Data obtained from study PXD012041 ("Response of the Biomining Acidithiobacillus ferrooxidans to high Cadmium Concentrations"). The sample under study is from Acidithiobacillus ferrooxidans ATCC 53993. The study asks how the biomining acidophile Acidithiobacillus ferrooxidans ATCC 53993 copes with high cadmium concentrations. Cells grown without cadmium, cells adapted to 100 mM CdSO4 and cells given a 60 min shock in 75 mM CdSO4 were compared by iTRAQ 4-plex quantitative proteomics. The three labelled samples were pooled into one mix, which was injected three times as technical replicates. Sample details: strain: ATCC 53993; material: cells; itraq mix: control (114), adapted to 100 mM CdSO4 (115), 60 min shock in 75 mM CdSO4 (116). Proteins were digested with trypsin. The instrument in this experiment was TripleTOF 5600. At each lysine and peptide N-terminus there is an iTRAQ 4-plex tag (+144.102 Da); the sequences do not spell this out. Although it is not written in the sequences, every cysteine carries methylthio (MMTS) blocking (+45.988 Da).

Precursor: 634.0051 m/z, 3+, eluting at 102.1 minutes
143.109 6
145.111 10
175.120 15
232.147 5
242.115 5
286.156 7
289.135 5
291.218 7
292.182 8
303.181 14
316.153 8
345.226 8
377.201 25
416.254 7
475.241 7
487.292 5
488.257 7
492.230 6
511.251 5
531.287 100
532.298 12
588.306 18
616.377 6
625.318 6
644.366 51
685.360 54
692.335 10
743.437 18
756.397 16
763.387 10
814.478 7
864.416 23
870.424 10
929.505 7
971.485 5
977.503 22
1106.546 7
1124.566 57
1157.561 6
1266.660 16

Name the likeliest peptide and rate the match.
SLADLVADTNAPGVEQR (confidence 95%)

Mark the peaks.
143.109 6 unassigned
145.111 10 unassigned
175.120 15 y1+
232.147 5 unassigned
242.115 5 unassigned
286.156 7 y2-NH3+
289.135 5 unassigned
291.218 7 unassigned
292.182 8 unassigned
303.181 14 y2+
316.153 8 unassigned
345.226 8 b2+
377.201 25 unassigned
416.254 7 unassigned
475.241 7 unassigned
487.292 5 unassigned
488.257 7 unassigned
492.230 6 unassigned
511.251 5 internal PGVEQ
531.287 100 b4+
532.298 12 unassigned
588.306 18 y5+
616.377 6 a5+
625.318 6 unassigned
644.366 51 b5+
685.360 54 y6+
692.335 10 unassigned
743.437 18 b6+
756.397 16 y7+
763.387 10 unassigned
814.478 7 b7+
864.416 23 unassigned
870.424 10 unassigned
929.505 7 b8+
971.485 5 y9+
977.503 22 unassigned
1106.546 7 unassigned
1124.566 57 unassigned
1157.561 6 y11+
1266.660 16 unassigned

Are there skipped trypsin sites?
Missed cleavages: none.

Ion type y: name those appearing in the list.
y1, y2, y5, y6, y7, y9 and y11.

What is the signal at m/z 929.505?
The m/z 929.505 peak is b8+, meaning the first 8 residues (SLADLVAD), charge 1+.